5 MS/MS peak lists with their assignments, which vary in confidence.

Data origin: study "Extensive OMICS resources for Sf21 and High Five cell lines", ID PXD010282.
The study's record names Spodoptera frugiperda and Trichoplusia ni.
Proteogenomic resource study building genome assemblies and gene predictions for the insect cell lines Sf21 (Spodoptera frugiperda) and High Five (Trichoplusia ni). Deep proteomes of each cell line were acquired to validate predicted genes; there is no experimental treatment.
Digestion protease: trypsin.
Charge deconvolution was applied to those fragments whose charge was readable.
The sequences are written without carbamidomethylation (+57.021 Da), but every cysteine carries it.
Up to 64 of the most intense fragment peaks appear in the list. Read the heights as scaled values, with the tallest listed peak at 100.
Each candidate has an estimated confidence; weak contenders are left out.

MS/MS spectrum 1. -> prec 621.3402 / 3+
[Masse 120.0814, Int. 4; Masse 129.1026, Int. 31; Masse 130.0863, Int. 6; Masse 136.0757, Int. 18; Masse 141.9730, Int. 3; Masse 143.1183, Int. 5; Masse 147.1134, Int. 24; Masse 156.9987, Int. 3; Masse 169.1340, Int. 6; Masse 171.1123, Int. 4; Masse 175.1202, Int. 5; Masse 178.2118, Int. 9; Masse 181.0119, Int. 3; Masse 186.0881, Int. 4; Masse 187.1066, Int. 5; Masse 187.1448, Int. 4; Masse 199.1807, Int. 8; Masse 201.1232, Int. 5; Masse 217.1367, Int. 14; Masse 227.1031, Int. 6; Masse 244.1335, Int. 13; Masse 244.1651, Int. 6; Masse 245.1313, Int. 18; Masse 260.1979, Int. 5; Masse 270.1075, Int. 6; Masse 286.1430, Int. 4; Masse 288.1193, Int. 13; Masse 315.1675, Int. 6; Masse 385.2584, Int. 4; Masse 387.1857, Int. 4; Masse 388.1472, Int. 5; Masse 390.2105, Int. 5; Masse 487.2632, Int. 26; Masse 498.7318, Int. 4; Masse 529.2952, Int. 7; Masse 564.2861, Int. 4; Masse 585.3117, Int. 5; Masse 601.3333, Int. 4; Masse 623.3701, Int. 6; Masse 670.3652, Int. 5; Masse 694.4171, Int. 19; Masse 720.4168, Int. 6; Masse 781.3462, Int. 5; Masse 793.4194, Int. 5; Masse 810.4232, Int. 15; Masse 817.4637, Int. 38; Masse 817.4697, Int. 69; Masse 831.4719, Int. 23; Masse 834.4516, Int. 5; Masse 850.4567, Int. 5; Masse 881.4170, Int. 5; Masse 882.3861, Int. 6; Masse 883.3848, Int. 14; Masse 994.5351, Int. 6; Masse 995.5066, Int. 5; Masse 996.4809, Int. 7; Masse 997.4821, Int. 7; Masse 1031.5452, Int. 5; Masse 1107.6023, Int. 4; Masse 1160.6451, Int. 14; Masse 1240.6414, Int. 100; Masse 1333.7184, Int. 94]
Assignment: KDATIPEIYHAVYTLK
ID confidence: 99%
Elemental formula: C87H136N20O25; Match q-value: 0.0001; Taxon: Trichoplusia ni; Observed mass: 1860.999 Da
Peaks accounted for:
[Masse 120.0814, Int. 4 unassigned; Masse 129.1026, Int. 31 y1-H2O; Masse 130.0863, Int. 6 y1-NH3; Masse 136.0757, Int. 18 immonium Y; Masse 141.9730, Int. 3 unassigned; Masse 143.1183, Int. 5 unassigned; Masse 147.1134, Int. 24 y1; Masse 156.9987, Int. 3 unassigned; Masse 169.1340, Int. 6 unassigned; Masse 171.1123, Int. 4 unassigned; Masse 175.1202, Int. 5 unassigned; Masse 178.2118, Int. 9 unassigned; Masse 181.0119, Int. 3 unassigned; Masse 186.0881, Int. 4 unassigned; Masse 187.1066, Int. 5 unassigned; Masse 187.1448, Int. 4 unassigned; Masse 199.1807, Int. 8 unassigned; Masse 201.1232, Int. 5 unassigned; Masse 217.1367, Int. 14 unassigned; Masse 227.1031, Int. 6 b2-NH3; Masse 244.1335, Int. 13 b2; Masse 244.1651, Int. 6 unassigned; Masse 245.1313, Int. 18 unassigned; Masse 260.1979, Int. 5 y2; Masse 270.1075, Int. 6 internal-DAT-H2O; Masse 286.1430, Int. 4 unassigned; Masse 288.1193, Int. 13 internal-DAT; Masse 315.1675, Int. 6 b3; Masse 385.2584, Int. 4 unassigned; Masse 387.1857, Int. 4 unassigned; Masse 388.1472, Int. 5 unassigned; Masse 390.2105, Int. 5 unassigned; Masse 487.2632, Int. 26 unassigned; Masse 498.7318, Int. 4 unassigned; Masse 529.2952, Int. 7 b5; Masse 564.2861, Int. 4 unassigned; Masse 585.3117, Int. 5 unassigned; Masse 601.3333, Int. 4 unassigned; Masse 623.3701, Int. 6 y5; Masse 670.3652, Int. 5 unassigned; Masse 694.4171, Int. 19 y6; Masse 720.4168, Int. 6 unassigned; Masse 781.3462, Int. 5 unassigned; Masse 793.4194, Int. 5 unassigned; Masse 810.4232, Int. 15 unassigned; Masse 817.4637, Int. 38 unassigned; Masse 817.4697, Int. 69 unassigned; Masse 831.4719, Int. 23 y7; Masse 834.4516, Int. 5 unassigned; Masse 850.4567, Int. 5 b8-H2O; Masse 881.4170, Int. 5 unassigned; Masse 882.3861, Int. 6 unassigned; Masse 883.3848, Int. 14 unassigned; Masse 994.5351, Int. 6 y8; Masse 995.5066, Int. 5 unassigned; Masse 996.4809, Int. 7 unassigned; Masse 997.4821, Int. 7 unassigned; Masse 1031.5452, Int. 5 b9; Masse 1107.6023, Int. 4 unassigned; Masse 1160.6451, Int. 14 unassigned; Masse 1240.6414, Int. 100 unassigned; Masse 1333.7184, Int. 94 y11]

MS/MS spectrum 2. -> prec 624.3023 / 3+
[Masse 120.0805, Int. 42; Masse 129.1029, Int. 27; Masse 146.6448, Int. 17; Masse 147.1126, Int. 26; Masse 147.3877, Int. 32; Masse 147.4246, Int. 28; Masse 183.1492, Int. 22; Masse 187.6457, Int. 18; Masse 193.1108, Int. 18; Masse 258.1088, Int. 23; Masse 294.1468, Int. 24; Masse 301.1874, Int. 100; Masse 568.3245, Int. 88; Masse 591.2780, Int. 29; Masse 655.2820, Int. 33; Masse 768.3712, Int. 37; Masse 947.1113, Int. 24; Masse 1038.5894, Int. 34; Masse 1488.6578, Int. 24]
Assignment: EQIESLGAQFITMEM[+15.9949]K
ID confidence: 75%
Not ruled out: EQIESLGAQFITM[+15.9949]EMK (15%)
Too few site-determining ions to place the modification firmly.
Taxon: Trichoplusia ni; Observed mass: 1869.885 Da
Peaks accounted for, assuming the first:
[Masse 120.0805, Int. 42 immonium F; Masse 129.1029, Int. 27 y1-H2O; Masse 146.6448, Int. 17 unassigned; Masse 147.1126, Int. 26 y1; Masse 147.3877, Int. 32 unassigned; Masse 147.4246, Int. 28 unassigned; Masse 183.1492, Int. 22 unassigned; Masse 187.6457, Int. 18 unassigned; Masse 193.1108, Int. 18 unassigned; Masse 258.1088, Int. 23 b2; Masse 294.1468, Int. 24 y2; Masse 301.1874, Int. 100 unassigned; Masse 568.3245, Int. 88 unassigned; Masse 591.2780, Int. 29 y5-CH4SO; Masse 655.2820, Int. 33 y5; Masse 768.3712, Int. 37 y6; Masse 947.1113, Int. 24 unassigned; Masse 1038.5894, Int. 34 unassigned; Masse 1488.6578, Int. 24 unassigned]

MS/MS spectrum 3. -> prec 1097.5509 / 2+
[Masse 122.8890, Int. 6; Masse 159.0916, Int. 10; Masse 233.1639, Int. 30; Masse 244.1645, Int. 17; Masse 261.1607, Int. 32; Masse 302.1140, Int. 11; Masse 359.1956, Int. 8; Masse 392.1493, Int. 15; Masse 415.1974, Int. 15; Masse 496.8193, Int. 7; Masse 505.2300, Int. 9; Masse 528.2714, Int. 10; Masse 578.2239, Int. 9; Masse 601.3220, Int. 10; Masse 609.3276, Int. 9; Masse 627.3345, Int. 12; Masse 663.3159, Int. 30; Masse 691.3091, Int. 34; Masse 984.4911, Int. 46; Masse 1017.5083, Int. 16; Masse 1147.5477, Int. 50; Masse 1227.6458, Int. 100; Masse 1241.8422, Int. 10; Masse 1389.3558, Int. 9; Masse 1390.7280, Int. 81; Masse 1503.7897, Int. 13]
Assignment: LFEDWIYPLSETVLEDPK
ID confidence: 99%
Elemental formula: C104H152N20O32; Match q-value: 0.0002; Taxon: Trichoplusia ni; Observed mass: 2193.087 Da
Peaks accounted for:
[Masse 122.8890, Int. 6 unassigned; Masse 159.0916, Int. 10 immonium W; Masse 233.1639, Int. 30 a2; Masse 244.1645, Int. 17 y2; Masse 261.1607, Int. 32 b2; Masse 302.1140, Int. 11 internal-DW; Masse 359.1956, Int. 8 y3; Masse 392.1493, Int. 15 unassigned; Masse 415.1974, Int. 15 internal-DWI; Masse 496.8193, Int. 7 unassigned; Masse 505.2300, Int. 9 b4; Masse 528.2714, Int. 10 unassigned; Masse 578.2239, Int. 9 internal-FEDW; Masse 601.3220, Int. 10 y5; Masse 609.3276, Int. 9 unassigned; Masse 627.3345, Int. 12 internal-PLSETV; Masse 663.3159, Int. 30 a5; Masse 691.3091, Int. 34 b5; Masse 984.4911, Int. 46 unassigned; Masse 1017.5083, Int. 16 y9; Masse 1147.5477, Int. 50 unassigned; Masse 1227.6458, Int. 100 y11; Masse 1241.8422, Int. 10 unassigned; Masse 1389.3558, Int. 9 unassigned; Masse 1390.7280, Int. 81 y12; Masse 1503.7897, Int. 13 y13]

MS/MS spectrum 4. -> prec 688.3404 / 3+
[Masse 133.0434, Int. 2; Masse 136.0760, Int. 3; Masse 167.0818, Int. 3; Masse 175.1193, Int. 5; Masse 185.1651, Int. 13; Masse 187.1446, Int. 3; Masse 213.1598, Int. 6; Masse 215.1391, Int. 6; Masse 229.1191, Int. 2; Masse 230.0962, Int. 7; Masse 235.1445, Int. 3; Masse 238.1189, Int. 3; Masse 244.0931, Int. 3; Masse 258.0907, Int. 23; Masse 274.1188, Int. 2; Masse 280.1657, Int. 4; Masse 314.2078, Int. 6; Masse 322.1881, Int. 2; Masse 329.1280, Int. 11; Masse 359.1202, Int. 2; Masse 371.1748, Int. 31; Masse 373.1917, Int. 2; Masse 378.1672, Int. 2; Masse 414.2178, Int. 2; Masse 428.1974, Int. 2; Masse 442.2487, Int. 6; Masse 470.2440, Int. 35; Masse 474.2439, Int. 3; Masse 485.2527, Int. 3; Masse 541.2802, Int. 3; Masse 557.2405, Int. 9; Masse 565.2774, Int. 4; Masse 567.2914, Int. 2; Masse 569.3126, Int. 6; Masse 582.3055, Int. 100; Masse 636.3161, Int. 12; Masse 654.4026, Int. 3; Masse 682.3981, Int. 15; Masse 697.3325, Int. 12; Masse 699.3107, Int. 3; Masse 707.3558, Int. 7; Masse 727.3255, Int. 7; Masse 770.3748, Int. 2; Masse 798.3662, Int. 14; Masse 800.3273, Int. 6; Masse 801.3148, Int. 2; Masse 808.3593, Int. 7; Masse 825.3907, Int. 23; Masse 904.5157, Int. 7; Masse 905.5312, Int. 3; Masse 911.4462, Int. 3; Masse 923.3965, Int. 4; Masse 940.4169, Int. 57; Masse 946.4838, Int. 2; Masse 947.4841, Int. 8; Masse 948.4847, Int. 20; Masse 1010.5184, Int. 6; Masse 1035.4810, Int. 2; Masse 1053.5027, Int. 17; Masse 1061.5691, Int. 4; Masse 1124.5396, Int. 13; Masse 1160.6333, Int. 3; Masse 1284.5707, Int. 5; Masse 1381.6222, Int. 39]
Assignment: VLPCLVPCAIDQDPYFR
ID confidence: 98%
Elemental formula: C93H143N23O26S2; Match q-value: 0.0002; Observed mass: 2061.999 Da
Peaks accounted for:
[Masse 133.0434, Int. 2 immonium C(cam); Masse 136.0760, Int. 3 immonium Y; Masse 167.0818, Int. 3 unassigned; Masse 175.1193, Int. 5 y1; Masse 185.1651, Int. 13 a2; Masse 187.1446, Int. 3 unassigned; Masse 213.1598, Int. 6 b2; Masse 215.1391, Int. 6 unassigned; Masse 229.1191, Int. 2 internal-ID; Masse 230.0962, Int. 7 internal-PC-CO; Masse 235.1445, Int. 3 unassigned; Masse 238.1189, Int. 3 unassigned; Masse 244.0931, Int. 3 internal-DQ; Masse 258.0907, Int. 23 internal-PC; Masse 274.1188, Int. 2 unassigned; Masse 280.1657, Int. 4 unassigned; Masse 314.2078, Int. 6 unassigned; Masse 322.1881, Int. 2 y2; Masse 329.1280, Int. 11 internal-PCA; Masse 359.1202, Int. 2 internal-DQD; Masse 371.1748, Int. 31 internal-LPC; Masse 373.1917, Int. 2 internal-CLV; Masse 378.1672, Int. 2 unassigned; Masse 414.2178, Int. 2 unassigned; Masse 428.1974, Int. 2 internal-VPCA; Masse 442.2487, Int. 6 a4; Masse 470.2440, Int. 35 b4; Masse 474.2439, Int. 3 unassigned; Masse 485.2527, Int. 3 y3; Masse 541.2802, Int. 3 unassigned; Masse 557.2405, Int. 9 internal-PCAID; Masse 565.2774, Int. 4 y4-NH3; Masse 567.2914, Int. 2 unassigned; Masse 569.3126, Int. 6 unassigned; Masse 582.3055, Int. 100 y4; Masse 636.3161, Int. 12 unassigned; Masse 654.4026, Int. 3 a6; Masse 682.3981, Int. 15 b6; Masse 697.3325, Int. 12 y5; Masse 699.3107, Int. 3 unassigned; Masse 707.3558, Int. 7 unassigned; Masse 727.3255, Int. 7 internal-PCLVPC; Masse 770.3748, Int. 2 unassigned; Masse 798.3662, Int. 14 unassigned; Masse 800.3273, Int. 6 unassigned; Masse 801.3148, Int. 2 unassigned; Masse 808.3593, Int. 7 y6-NH3; Masse 825.3907, Int. 23 y6; Masse 904.5157, Int. 7 unassigned; Masse 905.5312, Int. 3 unassigned; Masse 911.4462, Int. 3 unassigned; Masse 923.3965, Int. 4 y7-NH3; Masse 940.4169, Int. 57 y7; Masse 946.4838, Int. 2 unassigned; Masse 947.4841, Int. 8 unassigned; Masse 948.4847, Int. 20 unassigned; Masse 1010.5184, Int. 6 b9; Masse 1035.4810, Int. 2 unassigned; Masse 1053.5027, Int. 17 y8; Masse 1061.5691, Int. 4 unassigned; Masse 1124.5396, Int. 13 y9; Masse 1160.6333, Int. 3 unassigned; Masse 1284.5707, Int. 5 y10; Masse 1381.6222, Int. 39 y11]

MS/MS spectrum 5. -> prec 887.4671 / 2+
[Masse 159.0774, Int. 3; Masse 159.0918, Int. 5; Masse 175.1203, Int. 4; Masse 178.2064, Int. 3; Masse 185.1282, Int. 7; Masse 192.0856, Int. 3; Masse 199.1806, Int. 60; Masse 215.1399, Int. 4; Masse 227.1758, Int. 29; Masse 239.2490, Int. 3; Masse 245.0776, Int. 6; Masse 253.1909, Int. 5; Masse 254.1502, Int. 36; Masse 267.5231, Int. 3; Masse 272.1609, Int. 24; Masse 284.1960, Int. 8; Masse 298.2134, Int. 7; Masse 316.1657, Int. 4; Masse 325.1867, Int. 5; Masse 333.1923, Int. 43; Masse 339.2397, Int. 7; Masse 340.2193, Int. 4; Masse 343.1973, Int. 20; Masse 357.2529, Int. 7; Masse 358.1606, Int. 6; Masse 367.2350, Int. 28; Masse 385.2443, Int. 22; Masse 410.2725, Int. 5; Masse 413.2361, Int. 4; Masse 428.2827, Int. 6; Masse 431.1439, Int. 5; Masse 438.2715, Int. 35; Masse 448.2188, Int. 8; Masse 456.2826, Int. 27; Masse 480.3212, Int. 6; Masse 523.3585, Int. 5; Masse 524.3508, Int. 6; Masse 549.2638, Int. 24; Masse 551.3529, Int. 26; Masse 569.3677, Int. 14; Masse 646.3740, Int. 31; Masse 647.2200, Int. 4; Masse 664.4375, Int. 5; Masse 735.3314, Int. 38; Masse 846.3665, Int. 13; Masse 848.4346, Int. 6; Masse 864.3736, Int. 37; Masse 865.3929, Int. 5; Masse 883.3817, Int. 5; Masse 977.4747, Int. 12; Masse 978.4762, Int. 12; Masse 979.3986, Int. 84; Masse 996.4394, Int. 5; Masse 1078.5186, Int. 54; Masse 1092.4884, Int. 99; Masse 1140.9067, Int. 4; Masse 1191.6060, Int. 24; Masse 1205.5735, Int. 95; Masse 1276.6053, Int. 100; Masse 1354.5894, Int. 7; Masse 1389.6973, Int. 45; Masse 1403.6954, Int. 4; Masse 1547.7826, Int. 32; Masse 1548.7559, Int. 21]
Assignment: ILGTLALIDEGETDWK
ID confidence: 99%
Elemental formula: C80H128N18O27; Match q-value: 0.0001; Observed mass: 1772.920 Da
Peaks accounted for:
[Masse 159.0774, Int. 3 internal-GT; Masse 159.0918, Int. 5 immonium W; Masse 175.1203, Int. 4 unassigned; Masse 178.2064, Int. 3 unassigned; Masse 185.1282, Int. 7 internal-LA; Masse 192.0856, Int. 3 unassigned; Masse 199.1806, Int. 60 a2; Masse 215.1399, Int. 4 internal-TL; Masse 227.1758, Int. 29 b2; Masse 239.2490, Int. 3 unassigned; Masse 245.0776, Int. 6 internal-DE; Masse 253.1909, Int. 5 unassigned; Masse 254.1502, Int. 36 internal-LGT-H2O; Masse 267.5231, Int. 3 unassigned; Masse 272.1609, Int. 24 internal-LGT; Masse 284.1960, Int. 8 b3; Masse 298.2134, Int. 7 internal-LAL; Masse 316.1657, Int. 4 y2-NH3; Masse 325.1867, Int. 5 unassigned; Masse 333.1923, Int. 43 y2; Masse 339.2397, Int. 7 unassigned; Masse 340.2193, Int. 4 unassigned; Masse 343.1973, Int. 20 internal-GTLA; Masse 357.2529, Int. 7 a4; Masse 358.1606, Int. 6 internal-IDE; Masse 367.2350, Int. 28 b4-H2O; Masse 385.2443, Int. 22 b4; Masse 410.2725, Int. 5 unassigned; Masse 413.2361, Int. 4 unassigned; Masse 428.2827, Int. 6 unassigned; Masse 431.1439, Int. 5 internal-DEGE; Masse 438.2715, Int. 35 unassigned; Masse 448.2188, Int. 8 y3; Masse 456.2826, Int. 27 unassigned; Masse 480.3212, Int. 6 b5-H2O; Masse 523.3585, Int. 5 unassigned; Masse 524.3508, Int. 6 unassigned; Masse 549.2638, Int. 24 y4; Masse 551.3529, Int. 26 b6-H2O; Masse 569.3677, Int. 14 b6; Masse 646.3740, Int. 31 unassigned; Masse 647.2200, Int. 4 unassigned; Masse 664.4375, Int. 5 b7-H2O; Masse 735.3314, Int. 38 y6; Masse 846.3665, Int. 13 y7-H2O; Masse 848.4346, Int. 6 unassigned; Masse 864.3736, Int. 37 y7; Masse 865.3929, Int. 5 unassigned; Masse 883.3817, Int. 5 unassigned; Masse 977.4747, Int. 12 unassigned; Masse 978.4762, Int. 12 unassigned; Masse 979.3986, Int. 84 y8; Masse 996.4394, Int. 5 unassigned; Masse 1078.5186, Int. 54 unassigned; Masse 1092.4884, Int. 99 y9; Masse 1140.9067, Int. 4 unassigned; Masse 1191.6060, Int. 24 unassigned; Masse 1205.5735, Int. 95 y10; Masse 1276.6053, Int. 100 y11; Masse 1354.5894, Int. 7 unassigned; Masse 1389.6973, Int. 45 y12; Masse 1403.6954, Int. 4 unassigned; Masse 1547.7826, Int. 32 unassigned; Masse 1548.7559, Int. 21 unassigned]